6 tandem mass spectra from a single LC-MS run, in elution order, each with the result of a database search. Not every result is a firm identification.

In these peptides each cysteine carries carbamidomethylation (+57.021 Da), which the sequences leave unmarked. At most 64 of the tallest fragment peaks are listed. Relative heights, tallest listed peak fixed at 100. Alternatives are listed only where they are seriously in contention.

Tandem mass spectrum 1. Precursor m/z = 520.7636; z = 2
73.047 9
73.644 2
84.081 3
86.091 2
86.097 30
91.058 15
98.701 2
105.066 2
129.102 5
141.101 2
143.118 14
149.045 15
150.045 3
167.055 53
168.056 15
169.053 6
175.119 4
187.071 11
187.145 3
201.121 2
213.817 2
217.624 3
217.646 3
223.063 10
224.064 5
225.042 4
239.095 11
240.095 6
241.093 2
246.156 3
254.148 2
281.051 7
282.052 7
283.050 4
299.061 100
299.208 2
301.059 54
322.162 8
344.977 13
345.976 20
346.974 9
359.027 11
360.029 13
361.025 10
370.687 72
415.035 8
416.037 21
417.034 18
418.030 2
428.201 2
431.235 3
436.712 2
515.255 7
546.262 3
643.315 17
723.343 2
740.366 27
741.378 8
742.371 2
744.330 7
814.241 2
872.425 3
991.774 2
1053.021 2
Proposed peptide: no peptide assigned

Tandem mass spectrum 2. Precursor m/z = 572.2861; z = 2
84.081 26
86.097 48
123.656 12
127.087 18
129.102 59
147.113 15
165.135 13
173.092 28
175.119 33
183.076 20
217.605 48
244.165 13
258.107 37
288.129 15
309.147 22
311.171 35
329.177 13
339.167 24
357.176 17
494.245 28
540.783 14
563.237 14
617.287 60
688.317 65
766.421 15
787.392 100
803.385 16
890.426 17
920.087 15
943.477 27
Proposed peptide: EAGVVAPDETR
Estimated confidence: fairly high
Modifications: none
Cleavages seen: 6 of 10
Assignments: 175.119 -> y1; 617.287 -> y5; 309.147 -> y5^2; 688.317 -> y6; 787.392 -> y7; 943.477 -> y9; 258.107 -> b3; 357.176 -> b4; 183.076 -> b2-18; 339.167 -> b4-18; 173.092 -> a2

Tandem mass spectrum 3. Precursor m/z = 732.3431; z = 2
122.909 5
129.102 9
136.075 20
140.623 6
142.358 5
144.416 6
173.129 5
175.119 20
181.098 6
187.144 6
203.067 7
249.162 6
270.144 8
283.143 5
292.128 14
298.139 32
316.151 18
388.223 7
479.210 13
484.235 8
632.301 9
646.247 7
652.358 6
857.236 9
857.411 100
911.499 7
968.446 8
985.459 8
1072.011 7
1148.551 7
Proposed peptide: DSLYQPGAGADVDR
Estimated confidence: fairly high
Modifications: none
Cleavages seen: 6 of 13
Assignments: 175.119 -> y1; 632.301 -> y6; 857.411 -> y9; 203.067 -> b2; 316.151 -> b3; 479.210 -> b4; 968.446 -> y10-17; 484.235 -> y10-18^2; 298.139 -> b3-18; 283.143 -> int(QPG); 292.128 -> int(YQ); 136.075 -> Imm-Y

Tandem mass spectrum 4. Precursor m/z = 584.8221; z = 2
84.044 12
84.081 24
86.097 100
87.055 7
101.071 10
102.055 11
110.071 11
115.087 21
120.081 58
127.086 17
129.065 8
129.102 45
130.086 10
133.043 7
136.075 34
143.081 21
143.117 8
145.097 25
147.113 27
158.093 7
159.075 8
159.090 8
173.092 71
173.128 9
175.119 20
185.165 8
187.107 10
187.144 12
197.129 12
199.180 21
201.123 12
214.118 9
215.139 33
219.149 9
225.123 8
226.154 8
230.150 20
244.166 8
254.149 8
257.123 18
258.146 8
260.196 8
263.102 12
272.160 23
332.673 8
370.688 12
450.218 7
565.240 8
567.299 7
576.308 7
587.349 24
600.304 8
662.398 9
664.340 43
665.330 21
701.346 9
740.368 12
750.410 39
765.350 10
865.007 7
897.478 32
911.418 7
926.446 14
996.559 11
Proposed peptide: TAVFYGGVNIK
Estimated confidence: fairly high
Modifications: none
Cleavages seen: 6 of 10
Assignments: 147.113 -> y1; 260.196 -> y2; 587.349 -> y6; 750.410 -> y7; 897.478 -> y8; 996.559 -> y9; 173.092 -> b2; 272.160 -> b3; 129.102 -> y1-18; 130.086 -> y1-17; 254.149 -> b3-18; 145.097 -> a2; 244.166 -> a3; 576.308 -> prec-17^2; 214.118 -> int(VN); 84.081 -> Imm-K-17; 86.097 -> Imm-L/I; 87.055 -> Imm-N; 120.081 -> Imm-F; 136.075 -> Imm-Y

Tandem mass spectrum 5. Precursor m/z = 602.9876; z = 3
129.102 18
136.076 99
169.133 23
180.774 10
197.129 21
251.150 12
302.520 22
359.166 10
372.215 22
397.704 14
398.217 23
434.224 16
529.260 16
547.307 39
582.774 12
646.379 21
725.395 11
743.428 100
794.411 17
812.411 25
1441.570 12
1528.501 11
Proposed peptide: IHFMLTSYAPVISAEK
Estimated confidence: fairly high
Modifications: none
Cleavages seen: 7 of 15
Assignments: 434.224 -> y4; 547.307 -> y5; 646.379 -> y6; 743.428 -> y7; 372.215 -> y7^2; 251.150 -> b2; 398.217 -> b3; 529.260 -> b4; 129.102 -> y1-18; 812.411 -> b7-18; 169.133 -> int(PV-28); 197.129 -> int(PV); 136.076 -> Imm-Y

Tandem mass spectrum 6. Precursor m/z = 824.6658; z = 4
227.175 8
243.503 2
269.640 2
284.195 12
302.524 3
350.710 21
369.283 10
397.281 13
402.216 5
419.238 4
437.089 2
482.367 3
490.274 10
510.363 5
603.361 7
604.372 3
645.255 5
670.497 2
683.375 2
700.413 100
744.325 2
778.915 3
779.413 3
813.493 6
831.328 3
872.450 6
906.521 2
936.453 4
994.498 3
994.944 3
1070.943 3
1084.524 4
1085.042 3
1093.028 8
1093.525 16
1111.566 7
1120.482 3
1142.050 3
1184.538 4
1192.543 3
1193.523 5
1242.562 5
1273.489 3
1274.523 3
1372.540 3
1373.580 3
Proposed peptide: IIGLLGSNNNDPTDEWSDRDGNVLPLAPFR
Estimated confidence: fairly high
Modifications: none
Cleavages seen: 12 of 29
Assignments: 419.238 -> y3; 490.274 -> y4; 603.361 -> y5; 700.413 -> y6; 350.710 -> y6^2; 813.493 -> y7; 778.915 -> y14^2; 1093.028 -> y19^2; 227.175 -> b2; 284.195 -> b3; 397.281 -> b4; 510.363 -> b5; 1111.566 -> b11; 1192.543 -> b22^2; 402.216 -> y3-17; 683.375 -> y6-17; 1084.524 -> y19-17^2; 1142.050 -> y20-17^2; 369.283 -> a4; 482.367 -> a5; 779.413 -> y14^2 M+1; 1093.525 -> y19^2 M+1

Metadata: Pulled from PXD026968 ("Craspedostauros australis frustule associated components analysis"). Sample origin: Craspedostauros australis. Sample conditions: material: frustule (cell wall) extract. Proteins were cut into peptides with trypsin. Measured on Q Exactive HF.